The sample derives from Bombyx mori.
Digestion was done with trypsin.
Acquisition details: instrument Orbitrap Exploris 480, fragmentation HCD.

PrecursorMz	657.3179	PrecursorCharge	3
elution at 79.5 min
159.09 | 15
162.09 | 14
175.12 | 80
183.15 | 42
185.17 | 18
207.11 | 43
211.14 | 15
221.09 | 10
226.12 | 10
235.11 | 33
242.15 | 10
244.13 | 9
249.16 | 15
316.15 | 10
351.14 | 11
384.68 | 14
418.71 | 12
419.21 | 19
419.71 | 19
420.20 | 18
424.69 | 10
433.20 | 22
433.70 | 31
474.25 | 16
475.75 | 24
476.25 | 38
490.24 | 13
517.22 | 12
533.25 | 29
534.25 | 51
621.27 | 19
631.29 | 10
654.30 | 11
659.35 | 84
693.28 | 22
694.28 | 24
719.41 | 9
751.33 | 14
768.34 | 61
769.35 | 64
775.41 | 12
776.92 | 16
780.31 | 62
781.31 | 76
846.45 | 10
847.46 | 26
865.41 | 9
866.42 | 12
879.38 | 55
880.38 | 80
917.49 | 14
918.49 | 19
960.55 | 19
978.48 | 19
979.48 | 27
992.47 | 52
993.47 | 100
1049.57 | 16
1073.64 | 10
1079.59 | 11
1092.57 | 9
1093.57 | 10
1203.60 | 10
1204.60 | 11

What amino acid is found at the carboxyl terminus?
Residue: arginine (R).

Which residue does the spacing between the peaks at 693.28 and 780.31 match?
For a gap of 87.03, the match is serine (S), with residue mass 87.03.

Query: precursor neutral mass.
From (m/z − 1.00728) × 3 we get 1968.932 Da.

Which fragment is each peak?
- y1 +R, 175.12
- y4 +GWD, 533.25
- y5 +C[+57.0215], 693.28
- y6 +S, 780.31
- y7 +V, 879.38
- y8 +I, 992.47
- b2 +FS, 235.11
- b6, 654.30
- b7 +N, 768.34
- b7++, 384.68
- b8++ +P, 433.20
- b9 +I, 978.48
- b8-NH3++, 424.69
- a2, 207.11
- PNHAN internal, 534.25
- PNHANP internal, 631.29
- immonium W, 159.09

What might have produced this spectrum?
1. FSPNHANPIIVSC[+57.0215]GWDR - almost certain, 99%

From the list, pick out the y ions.
y1, y4, y5, y6, y7 and y8.

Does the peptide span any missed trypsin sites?
Missed sites: 0.

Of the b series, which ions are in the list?
b2, b6, b7, b8 and b9.